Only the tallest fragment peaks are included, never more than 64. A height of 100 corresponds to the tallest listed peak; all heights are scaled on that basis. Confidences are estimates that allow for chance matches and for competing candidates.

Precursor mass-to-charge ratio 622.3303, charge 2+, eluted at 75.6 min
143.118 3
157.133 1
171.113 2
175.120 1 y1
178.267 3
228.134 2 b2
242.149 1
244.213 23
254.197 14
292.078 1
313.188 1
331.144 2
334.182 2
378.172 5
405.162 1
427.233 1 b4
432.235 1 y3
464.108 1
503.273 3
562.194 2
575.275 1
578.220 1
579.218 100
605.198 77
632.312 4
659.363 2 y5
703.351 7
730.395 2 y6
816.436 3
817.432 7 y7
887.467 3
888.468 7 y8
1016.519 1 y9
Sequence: [Carbamyl]-ALQASALNAWR (toss-up, 40%)

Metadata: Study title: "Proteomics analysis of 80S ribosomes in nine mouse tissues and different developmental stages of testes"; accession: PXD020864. Origin (species): Mus musculus. The sample: material: brain; time: adult; extract: 80S ribosome (monosome) proteins. Proteins were digested with trypsin. These are HCD spectra acquired on Orbitrap Fusion Lumos.